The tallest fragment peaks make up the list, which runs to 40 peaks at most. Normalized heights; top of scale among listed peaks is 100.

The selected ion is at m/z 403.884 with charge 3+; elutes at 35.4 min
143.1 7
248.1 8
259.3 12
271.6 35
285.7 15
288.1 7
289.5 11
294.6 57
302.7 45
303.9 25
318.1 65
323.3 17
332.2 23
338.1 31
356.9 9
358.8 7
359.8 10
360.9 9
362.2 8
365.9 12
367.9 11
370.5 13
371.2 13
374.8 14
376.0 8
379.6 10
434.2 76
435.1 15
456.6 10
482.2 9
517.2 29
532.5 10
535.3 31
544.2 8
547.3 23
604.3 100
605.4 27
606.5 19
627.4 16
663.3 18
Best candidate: RFGSSAGLWTK
Match probability: 99%
Formula: C55H84N16O15 | Matched intensity: 61% | Protein's organism: Gallus gallus | Observed mass: 1208.630 Da
Ions assigned:
248.1  y2 +TK
434.2  y3 +W
547.3  y4 +L
604.3  y5 +G
302.7  y5²⁺
338.1  y6²⁺ +A
535.3  b5
663.3  b7 +AG
332.2  b7²⁺
482.2  b9²⁺ +LW
532.5  b10²⁺ +T
517.2  b5-H2O
259.3  b5-H2O²⁺
294.6  b6-H2O²⁺
323.3  b7-H2O²⁺
435.1  y3 13C
605.4  y5 13C

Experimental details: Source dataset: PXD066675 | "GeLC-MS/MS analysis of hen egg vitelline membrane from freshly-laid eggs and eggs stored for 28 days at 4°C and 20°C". The sample is from Gallus gallus. The study asks how the proteome of the hen egg vitelline membrane changes during 28 days of egg storage at 4 °C and at 20 °C. Membranes from freshly laid eggs and from stored eggs were pooled (six pools of four eggs per condition) and analysed by label-free GeLC-MS/MS in technical triplicate. Sample conditions: strain: Lohmann Tradition laying hens; material: egg vitelline membrane; time: 0 days (freshly laid); treatment: none (freshly laid). enzyme=trypsin. Measured on LTQ Orbitrap Velos. MS2 resolution: low (0.5 m/z tolerance).